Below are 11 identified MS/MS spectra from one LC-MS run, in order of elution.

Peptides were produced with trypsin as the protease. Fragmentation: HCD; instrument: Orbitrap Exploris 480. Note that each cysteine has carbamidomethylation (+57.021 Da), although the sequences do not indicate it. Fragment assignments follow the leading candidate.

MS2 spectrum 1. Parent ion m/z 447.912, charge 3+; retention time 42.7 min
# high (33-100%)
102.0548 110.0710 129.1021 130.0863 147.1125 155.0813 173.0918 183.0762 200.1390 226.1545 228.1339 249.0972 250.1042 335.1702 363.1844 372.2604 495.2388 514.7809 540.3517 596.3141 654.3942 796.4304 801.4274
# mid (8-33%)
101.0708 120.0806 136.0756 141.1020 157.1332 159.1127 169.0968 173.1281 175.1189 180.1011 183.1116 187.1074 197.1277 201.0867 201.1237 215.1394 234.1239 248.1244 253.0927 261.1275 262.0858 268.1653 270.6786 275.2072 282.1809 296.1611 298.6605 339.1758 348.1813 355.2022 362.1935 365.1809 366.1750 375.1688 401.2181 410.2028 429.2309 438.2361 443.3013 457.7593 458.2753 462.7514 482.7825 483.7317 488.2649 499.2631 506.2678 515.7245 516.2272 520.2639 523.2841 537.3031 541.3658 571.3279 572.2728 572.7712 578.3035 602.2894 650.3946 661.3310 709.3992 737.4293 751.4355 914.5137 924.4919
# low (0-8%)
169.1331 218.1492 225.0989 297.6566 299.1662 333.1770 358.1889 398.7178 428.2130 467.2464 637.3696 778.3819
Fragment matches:
y1 +K	147.11
y2 +K	275.21
y3 +P	372.26
y4 +A	443.30
y5 +P	540.35
y5++	270.68
y6 +N	654.39
y7 +M(ox)	801.43
y7++	401.22
y8 +I	914.51
y8++	457.76
y9++ +N	514.78
y10++ +I	571.33
b2 +EA	201.09
b4 +IN	428.21
y1-H2O	129.10
y1-NH3	130.09
y6-NH3	637.37
y7-CH4SO	737.43
y9-CH4SO++	482.78
y9-NH3++	506.27
b2-H2O	183.08
b3-H2O	296.16
b4-H2O	410.20
b5-H2O	523.28
a1	102.05
a2	173.09
NIM(ox) internal	375.17
Match: EAINIM(ox)NPAPKK
P(correct): 0.99

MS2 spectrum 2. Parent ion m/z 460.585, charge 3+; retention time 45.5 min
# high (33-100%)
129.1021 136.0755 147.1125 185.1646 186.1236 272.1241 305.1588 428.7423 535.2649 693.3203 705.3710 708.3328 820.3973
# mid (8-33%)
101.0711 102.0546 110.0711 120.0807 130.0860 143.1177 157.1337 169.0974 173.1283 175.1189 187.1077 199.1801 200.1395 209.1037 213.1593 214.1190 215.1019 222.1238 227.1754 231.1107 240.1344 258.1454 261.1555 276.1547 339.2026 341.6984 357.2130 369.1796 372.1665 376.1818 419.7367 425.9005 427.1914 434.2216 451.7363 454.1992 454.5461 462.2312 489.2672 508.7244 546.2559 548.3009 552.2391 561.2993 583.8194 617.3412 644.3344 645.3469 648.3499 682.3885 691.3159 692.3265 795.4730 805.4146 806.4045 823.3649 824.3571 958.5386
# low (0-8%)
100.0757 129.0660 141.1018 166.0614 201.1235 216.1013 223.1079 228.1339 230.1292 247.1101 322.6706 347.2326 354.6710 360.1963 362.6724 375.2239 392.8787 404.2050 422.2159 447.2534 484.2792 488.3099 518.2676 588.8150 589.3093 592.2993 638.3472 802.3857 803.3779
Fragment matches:
y1 +K	147.11
y3 +SL	347.23
y6 +PTH	682.39
y6++	341.70
y7 +L	795.47
y8 +Y	958.54
y9++ +H	548.30
y10++ +A	583.82
b2 +NV	214.12
b4 +AH	422.22
y1-H2O	129.10
y1-NH3	130.09
b4-H2O	404.21
a2	186.12
imm. H	110.07
imm. Y	136.08
Match: NVAHYLPTHSLK
P(correct): 0.99
Probably co-isolated: VDGITVCR/2 at m/z 460.24, with y1 175.12, b2 215.10, b3 272.12, y3 434.22, y4 535.26, y5 648.35, y6 705.37, y7 820.40

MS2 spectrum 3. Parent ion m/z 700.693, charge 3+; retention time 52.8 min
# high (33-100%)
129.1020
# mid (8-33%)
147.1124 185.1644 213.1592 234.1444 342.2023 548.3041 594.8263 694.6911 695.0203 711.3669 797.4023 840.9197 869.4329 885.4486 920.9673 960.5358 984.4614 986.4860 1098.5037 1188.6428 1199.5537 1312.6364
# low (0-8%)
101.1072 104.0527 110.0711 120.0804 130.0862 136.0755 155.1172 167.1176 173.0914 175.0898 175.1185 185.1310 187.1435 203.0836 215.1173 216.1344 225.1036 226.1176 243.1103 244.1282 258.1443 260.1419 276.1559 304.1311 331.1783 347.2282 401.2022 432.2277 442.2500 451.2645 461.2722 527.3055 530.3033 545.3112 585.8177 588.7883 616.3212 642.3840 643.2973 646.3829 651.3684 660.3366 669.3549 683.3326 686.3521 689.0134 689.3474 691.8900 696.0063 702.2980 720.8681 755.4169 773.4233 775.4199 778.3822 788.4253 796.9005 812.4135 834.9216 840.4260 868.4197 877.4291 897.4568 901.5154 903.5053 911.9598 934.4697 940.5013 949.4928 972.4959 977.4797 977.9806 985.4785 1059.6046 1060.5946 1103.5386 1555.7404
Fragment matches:
y1 +K	147.11
y2 +S	234.14
y3 +L	347.23
y4 +N	461.27
y5 +S	548.30
y6 +Y	711.37
y7 +T	812.41
y8 +G	869.43
y9 +D	984.46
y10 +N	1098.50
y11 +T	1199.55
y12 +L	1312.64
y13++ +K	720.87
y14++ +D	778.38
y15++ +I	834.92
y16++ +T	885.45
y17++ +A	920.97
y18++ +M	986.49
b2 +KM	260.14
b3 +A	331.18
b4 +T	432.23
b5 +I	545.31
b6 +D	660.34
b7 +K	788.43
b8 +L	901.52
b8++	451.26
b11++ +TND	616.32
b16++	877.43
b18++ +LS	977.48
y1-H2O	129.10
y1-NH3	130.09
y2-H2O	216.13
y17-H2O++	911.96
y18-NH3++	977.98
b5-H2O	527.31
b13-H2O++	686.35
b16-H2O++	868.42
a1	101.11
prec-H2O+++	694.69
prec-NH3+++	695.02
AT internal	173.09
MA-CO internal	175.09
MA internal	203.08
DK internal	244.13
MAT internal	304.13
ATID internal	401.20
imm. M	104.05
imm. Y	136.08
Match: KMATIDKLTNDGTYSNLSK
P(correct): 0.99

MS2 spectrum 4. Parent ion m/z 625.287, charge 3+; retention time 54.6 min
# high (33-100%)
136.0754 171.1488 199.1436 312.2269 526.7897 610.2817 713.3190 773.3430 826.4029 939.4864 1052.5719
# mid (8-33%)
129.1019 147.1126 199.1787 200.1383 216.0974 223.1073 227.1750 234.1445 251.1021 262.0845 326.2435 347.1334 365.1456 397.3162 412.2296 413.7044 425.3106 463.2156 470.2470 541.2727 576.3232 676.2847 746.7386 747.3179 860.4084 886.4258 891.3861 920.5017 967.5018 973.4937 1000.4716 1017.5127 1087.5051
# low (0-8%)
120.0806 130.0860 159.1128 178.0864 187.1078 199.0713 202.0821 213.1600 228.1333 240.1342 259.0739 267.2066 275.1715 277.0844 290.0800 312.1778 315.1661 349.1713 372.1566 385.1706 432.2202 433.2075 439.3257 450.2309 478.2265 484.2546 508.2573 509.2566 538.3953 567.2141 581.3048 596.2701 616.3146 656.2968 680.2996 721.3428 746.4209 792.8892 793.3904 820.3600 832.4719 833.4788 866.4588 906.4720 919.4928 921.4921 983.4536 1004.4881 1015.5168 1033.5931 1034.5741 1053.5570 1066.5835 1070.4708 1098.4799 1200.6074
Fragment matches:
y2 +HR	312.18
y6	820.36
y7 +A	891.39
y8 +I	1004.49
y10 +PV	1200.61
y14++	792.89
b2 +CE	290.08
b9	983.45
a2	262.08
imm. Y	136.08
y14++ M+1	793.39
Match: CEPEASPVIATYEDHR
P(correct): 0.90
Probably co-isolated: VVLLLGDEHQK/2 at m/z 625.86, with y1 147.11, b2 199.14, y2 275.17, b3 312.23, y3 412.23, b4 425.31, b5 538.40, y4 541.27, y5 656.30, y6 713.32, y7 826.40, y8 939.49, y9 1052.57

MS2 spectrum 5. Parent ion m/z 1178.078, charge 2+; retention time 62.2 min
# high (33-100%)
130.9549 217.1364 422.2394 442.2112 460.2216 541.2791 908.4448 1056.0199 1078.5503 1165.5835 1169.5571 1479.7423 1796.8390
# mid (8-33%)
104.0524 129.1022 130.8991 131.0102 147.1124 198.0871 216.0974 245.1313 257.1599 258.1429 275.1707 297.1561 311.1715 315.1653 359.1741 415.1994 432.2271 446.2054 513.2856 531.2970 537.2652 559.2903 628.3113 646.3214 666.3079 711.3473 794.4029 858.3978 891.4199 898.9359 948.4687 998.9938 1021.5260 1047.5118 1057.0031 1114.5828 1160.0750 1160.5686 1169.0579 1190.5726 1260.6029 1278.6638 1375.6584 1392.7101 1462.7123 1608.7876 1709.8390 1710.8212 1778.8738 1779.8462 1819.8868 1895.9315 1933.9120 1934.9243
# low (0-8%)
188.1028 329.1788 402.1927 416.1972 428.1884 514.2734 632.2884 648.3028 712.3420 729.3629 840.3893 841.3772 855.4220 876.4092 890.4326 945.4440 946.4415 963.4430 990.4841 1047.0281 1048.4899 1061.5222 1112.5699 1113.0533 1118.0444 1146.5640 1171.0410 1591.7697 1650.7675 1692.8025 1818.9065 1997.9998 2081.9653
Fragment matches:
y1 +K	147.11
y2 +Q	275.17
y3 +F	422.24
y4 +D	537.27
y5 +E	666.31
y6 +K	794.40
y7 +N	908.44
y8 +L	1021.53
y9 +G	1078.55
y10 +S	1165.58
y11 +L	1278.66
y12 +N	1392.71
y13 +S	1479.74
y14 +E	1608.79
y15 +T	1709.84
y15++	855.42
y16++ +S	898.94
y17 +V	1895.93
y17++	948.47
y18++ +T	998.99
y19++ +N	1056.02
b2 +MI	245.13
b3 +N	359.17
b4 +T	460.22
b5 +V	559.29
b6 +S	646.32
b8 +TE	876.41
b9 +S	963.44
b11 +NL	1190.57
b18	1933.91
y1-H2O	129.10
y2-H2O	257.16
y2-NH3	258.14
y5-H2O	648.30
y7-H2O	890.43
y7-NH3	891.42
y9-NH3	1061.52
y13-NH3	1462.71
y14-NH3	1591.77
y15-NH3	1692.80
y16-NH3	1779.85
y18-NH3++	990.48
b4-H2O	442.21
b5-H2O	541.28
b6-H2O	628.31
b7-H2O	729.36
b8-H2O	858.40
a2	217.14
a4	432.23
a5	531.30
prec-NH3++	1169.56
NT-CO internal	188.10
NT-H2O internal	198.09
NT internal	216.10
NTV-H2O internal	297.16
INT-H2O internal	311.17
NTV internal	315.17
INT internal	329.18
imm. M	104.05
b18 M+1	1934.92
Match: MINTVSTESNLSGLNKEDFQK
P(correct): 0.99

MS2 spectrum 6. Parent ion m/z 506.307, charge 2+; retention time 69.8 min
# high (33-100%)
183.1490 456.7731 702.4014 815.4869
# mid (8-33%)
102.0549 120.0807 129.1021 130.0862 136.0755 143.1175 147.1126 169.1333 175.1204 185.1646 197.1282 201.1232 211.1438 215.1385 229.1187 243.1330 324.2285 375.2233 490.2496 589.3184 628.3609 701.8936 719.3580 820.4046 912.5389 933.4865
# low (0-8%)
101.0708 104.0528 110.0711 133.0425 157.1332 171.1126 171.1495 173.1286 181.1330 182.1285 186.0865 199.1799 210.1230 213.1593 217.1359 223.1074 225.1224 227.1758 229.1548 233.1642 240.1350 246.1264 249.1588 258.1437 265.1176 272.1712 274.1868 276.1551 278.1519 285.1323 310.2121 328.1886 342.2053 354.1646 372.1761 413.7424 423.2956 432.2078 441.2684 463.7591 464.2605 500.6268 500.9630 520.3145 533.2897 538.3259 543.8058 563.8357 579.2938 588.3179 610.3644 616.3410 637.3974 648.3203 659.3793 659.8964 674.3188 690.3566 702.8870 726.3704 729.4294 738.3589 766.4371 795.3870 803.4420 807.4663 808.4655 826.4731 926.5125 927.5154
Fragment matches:
y1 +K	147.11
y2 +E	276.16
y3 +V	375.22
y4 +D	490.25
y5 +V	589.32
y6 +L	702.40
y7 +L	815.49
y8 +P	912.54
y8++	456.77
b2 +VP	197.13
b3 +L	310.21
b4 +L	423.30
b6 +VD	637.40
y1-H2O	129.10
y1-NH3	130.09
y2-H2O	258.14
a2	169.13
PL-CO internal	183.15
LL-CO internal	199.18
VE-CO internal	201.12
PL internal	211.14
LL internal	227.18
VE internal	229.12
PLL internal	324.23
LVD internal	328.19
LLVD internal	441.27
PLLVD internal	538.33
imm. E	102.05
Match: VPLLVDVEK
P(correct): 0.99
Probably co-isolated: IVELELTADEKEK/3 at m/z 506.27, with b2 213.16, y4 533.29, y5 648.32, y6 719.36, y7 820.40, y8 933.49

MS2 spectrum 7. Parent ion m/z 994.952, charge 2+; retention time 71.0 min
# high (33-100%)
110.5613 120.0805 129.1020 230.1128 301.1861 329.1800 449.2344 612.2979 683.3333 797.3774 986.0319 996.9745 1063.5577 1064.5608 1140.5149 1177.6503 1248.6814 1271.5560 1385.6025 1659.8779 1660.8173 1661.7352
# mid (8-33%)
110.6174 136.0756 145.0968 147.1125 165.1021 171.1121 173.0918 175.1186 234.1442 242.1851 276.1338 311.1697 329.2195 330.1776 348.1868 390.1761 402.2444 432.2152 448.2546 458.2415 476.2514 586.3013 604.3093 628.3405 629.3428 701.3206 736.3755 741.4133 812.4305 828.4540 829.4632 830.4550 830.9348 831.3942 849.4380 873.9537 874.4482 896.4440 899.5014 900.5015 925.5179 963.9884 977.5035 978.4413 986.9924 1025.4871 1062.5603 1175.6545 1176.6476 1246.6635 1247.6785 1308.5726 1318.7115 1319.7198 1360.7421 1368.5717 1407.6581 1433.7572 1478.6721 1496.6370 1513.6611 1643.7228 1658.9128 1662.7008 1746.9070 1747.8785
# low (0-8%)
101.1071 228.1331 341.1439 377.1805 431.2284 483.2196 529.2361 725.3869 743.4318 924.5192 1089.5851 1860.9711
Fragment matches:
y1 +K	147.11
y2 +S	234.14
y3 +N	348.19
y4 +T	449.23
y5 +Y	612.30
y6 +A	683.33
y7 +N	797.38
y8 +V	896.44
y9 +E	1025.49
y10 +D	1140.51
y11 +M	1271.56
y12 +N	1385.60
y13 +Q	1513.66
b2 +TA	173.09
b3 +G	230.11
b4 +V	329.18
b5 +F	476.25
b6 +Q	604.31
y1-H2O	129.10
y3-H2O	330.18
y4-H2O	431.23
y12-NH3	1368.57
y13-NH3	1496.64
b4-H2O	311.17
b5-H2O	458.24
b6-H2O	586.30
b7-NH3	701.32
a2	145.10
a4	301.19
a5	448.25
AGV internal	228.13
FQN internal	390.18
imm. K	101.11
imm. F	120.08
imm. Y	136.08
Match: TAGVFQNMDEVNAYTNSK
P(correct): 0.99
Probably co-isolated: KLSPENAAIYASLPEGVAR/2 at m/z 993.54, with y1 175.12, b2 242.19, b3 329.22, y4 402.24, y6 628.34, y8 828.45, b9 924.52, y10 1062.56

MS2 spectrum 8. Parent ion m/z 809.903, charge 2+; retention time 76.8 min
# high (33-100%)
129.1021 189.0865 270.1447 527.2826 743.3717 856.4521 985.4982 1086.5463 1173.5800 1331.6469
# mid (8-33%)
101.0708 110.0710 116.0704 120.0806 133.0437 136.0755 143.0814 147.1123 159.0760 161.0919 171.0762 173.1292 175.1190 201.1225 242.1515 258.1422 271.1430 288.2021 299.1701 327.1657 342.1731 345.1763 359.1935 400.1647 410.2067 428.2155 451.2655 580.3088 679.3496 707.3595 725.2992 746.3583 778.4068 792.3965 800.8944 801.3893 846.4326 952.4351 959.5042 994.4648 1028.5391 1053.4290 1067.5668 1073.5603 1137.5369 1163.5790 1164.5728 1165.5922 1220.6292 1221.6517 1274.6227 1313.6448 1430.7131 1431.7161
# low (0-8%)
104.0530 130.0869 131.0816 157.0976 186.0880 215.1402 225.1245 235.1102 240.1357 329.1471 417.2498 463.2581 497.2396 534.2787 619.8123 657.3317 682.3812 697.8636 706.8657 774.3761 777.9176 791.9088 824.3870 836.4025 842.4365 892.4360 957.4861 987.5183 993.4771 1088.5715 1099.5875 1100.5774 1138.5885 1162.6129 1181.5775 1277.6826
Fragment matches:
y1 +R	175.12
y2 +L	288.20
y3 +Y	451.27
y4 +E	580.31
y5 +Y	743.37
y6 +I	856.45
y7 +E	985.50
y8 +T	1086.55
y9 +S	1173.58
y10 +T	1274.62
y11 +G	1331.65
y12 +V	1430.71
b2 +ST	189.09
b4 +VG	345.18
y11-H2O	1313.64
b2-H2O	171.08
b3-H2O	270.14
b4-H2O	327.17
b5-H2O	428.22
a2	161.09
prec-H2O++	800.89
prec-NH3++	801.39
VG-CO internal	129.10
GT-CO internal	131.08
VG internal	157.10
GT internal	159.08
TV-CO internal	173.13
TV internal	201.12
TVG-H2O internal	240.14
TVG internal	258.14
TVGT internal	359.19
imm. Y	136.08
y12 M+1	1431.72
Match: STVGTSTEIYEYLR
P(correct): 0.99

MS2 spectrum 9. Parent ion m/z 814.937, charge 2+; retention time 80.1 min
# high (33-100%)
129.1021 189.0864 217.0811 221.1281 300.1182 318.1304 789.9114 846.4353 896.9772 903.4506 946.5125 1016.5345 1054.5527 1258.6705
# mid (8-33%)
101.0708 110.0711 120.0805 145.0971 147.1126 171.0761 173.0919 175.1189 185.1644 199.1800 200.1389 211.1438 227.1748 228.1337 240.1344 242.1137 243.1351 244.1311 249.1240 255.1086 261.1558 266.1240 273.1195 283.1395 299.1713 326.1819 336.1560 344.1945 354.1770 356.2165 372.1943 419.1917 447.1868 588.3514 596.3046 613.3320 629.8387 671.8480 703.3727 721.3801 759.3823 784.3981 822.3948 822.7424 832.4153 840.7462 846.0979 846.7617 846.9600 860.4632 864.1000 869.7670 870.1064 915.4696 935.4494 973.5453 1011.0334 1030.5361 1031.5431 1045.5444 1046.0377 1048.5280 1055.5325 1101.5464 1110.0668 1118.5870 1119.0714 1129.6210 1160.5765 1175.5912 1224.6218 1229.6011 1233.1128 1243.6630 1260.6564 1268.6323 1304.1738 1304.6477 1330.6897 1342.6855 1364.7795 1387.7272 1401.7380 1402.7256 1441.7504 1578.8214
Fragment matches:
y1 +R	175.12
y6	588.35
y7 +D	703.37
y8 +E	832.42
y9 +A	903.45
y10 +I	1016.53
y11 +L	1129.62
y12 +N	1243.66
y13 +S	1330.69
y14 +A	1401.74
b2 +NL	228.13
b3 +A	299.17
b6 +SNL	613.33
b6-NH3	596.30
a2	200.14
Match: NLASNLIAEDGSVGIR
P(correct): 0.90
Probably co-isolated: SETFSTAADNQSEVTIHVLQGERPMAAQNK/4 at m/z 815.64, with y1 147.11, b2 217.08, y2 261.16, b3 318.13, y7 759.38, y10 1101.55, y11 1229.60, y12 1342.69, y13 1441.75, y14 1578.82

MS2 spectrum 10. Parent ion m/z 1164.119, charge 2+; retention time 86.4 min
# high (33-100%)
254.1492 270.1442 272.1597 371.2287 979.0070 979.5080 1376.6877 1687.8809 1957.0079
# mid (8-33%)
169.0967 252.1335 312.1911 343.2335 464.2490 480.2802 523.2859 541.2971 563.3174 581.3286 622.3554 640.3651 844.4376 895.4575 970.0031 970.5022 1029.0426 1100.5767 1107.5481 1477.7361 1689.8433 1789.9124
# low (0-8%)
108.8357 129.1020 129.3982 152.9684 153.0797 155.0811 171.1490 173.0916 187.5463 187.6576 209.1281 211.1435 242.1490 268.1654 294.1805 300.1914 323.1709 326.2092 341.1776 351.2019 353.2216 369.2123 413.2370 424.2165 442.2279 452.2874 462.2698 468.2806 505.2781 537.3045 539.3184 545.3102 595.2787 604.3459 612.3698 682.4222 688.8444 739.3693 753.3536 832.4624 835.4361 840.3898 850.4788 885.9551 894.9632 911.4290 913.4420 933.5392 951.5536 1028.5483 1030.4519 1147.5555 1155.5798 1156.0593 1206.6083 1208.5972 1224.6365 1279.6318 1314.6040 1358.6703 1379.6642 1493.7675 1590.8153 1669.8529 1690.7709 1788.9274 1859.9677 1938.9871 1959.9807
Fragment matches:
y4	464.25
y7 +GTM	753.35
y8 +S	840.39
y9 +A	911.43
y11 +PV	1107.55
y12 +T	1208.60
y13 +A	1279.63
y14 +P	1376.69
y14++	688.84
y15 +T	1477.74
y15++	739.37
y16 +L	1590.82
y17 +P	1687.88
y17++	844.44
y18 +T	1788.93
y18++	894.96
y19 +A	1859.97
y20 +P	1957.01
y20++	979.01
y21++ +V	1028.55
b2 +AT	173.09
b3 +V	272.16
b4 +V	371.23
b5 +P	468.28
b6 +A	539.32
b7 +T	640.37
b10 +PLT	951.55
y1-H2O	129.10
y14-H2O	1358.67
y17-H2O	1669.85
y17-H2O++	835.44
y18-H2O++	885.96
y20-H2O	1938.99
y20-H2O++	970.00
y20-NH3++	970.50
b2-H2O	155.08
b3-H2O	254.15
b4-H2O	353.22
b7-H2O	622.36
b10-H2O	933.54
a4	343.23
a7	612.37
PA internal	169.10
PL internal	211.14
PAT-H2O internal	252.13
VPA internal	268.17
PAT internal	270.14
TPL-H2O internal	294.18
TVV internal	300.19
TPL internal	312.19
VPAT internal	369.21
TPLT internal	413.24
PATPL internal	480.28
PATPVA internal	537.30
PATPLT internal	581.33
y18++ M+1	895.46
y20++ M+1	979.51
y21++ M+1	1029.04
Match: ATVVPATPLTPATPVASGTMPGYK
P(correct): 0.99

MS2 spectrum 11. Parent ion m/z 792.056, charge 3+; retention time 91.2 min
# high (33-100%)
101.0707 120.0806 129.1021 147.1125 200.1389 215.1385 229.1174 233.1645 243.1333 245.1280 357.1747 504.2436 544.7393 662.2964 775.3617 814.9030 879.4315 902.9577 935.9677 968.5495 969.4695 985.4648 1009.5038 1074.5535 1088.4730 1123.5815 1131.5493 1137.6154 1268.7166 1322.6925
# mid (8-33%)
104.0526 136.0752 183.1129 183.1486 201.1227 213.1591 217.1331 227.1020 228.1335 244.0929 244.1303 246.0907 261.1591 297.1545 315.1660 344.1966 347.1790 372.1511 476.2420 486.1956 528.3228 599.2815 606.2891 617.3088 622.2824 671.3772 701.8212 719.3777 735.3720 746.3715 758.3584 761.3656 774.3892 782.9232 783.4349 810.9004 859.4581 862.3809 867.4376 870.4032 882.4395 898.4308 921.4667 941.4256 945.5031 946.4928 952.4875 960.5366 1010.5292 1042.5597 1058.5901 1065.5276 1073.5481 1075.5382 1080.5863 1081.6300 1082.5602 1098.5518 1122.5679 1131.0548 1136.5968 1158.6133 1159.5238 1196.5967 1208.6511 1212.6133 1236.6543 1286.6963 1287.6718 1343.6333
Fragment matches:
y4	476.24
y6 +GE	662.30
y8 +AE	862.38
y10 +PE	1088.47
y10++	544.74
y11 +A	1159.52
y13++ +DK	701.82
y14++ +I	758.36
y15++ +L	814.90
y16++ +E	879.43
y17++ +L	935.97
y18++ +F	1009.50
y19++ +Q	1073.55
y20++ +D	1131.05
b2 +LD	229.12
b3 +Q	357.17
b4 +F	504.24
b6 +LE	746.37
b7 +L	859.46
b11	1286.70
a2	201.12
DKA internal	315.17
imm. Q	101.07
imm. F	120.08
y20++ M+1	1131.55
Match: LDQFLELIDKAPEAEGEEKAE
P(correct): 0.99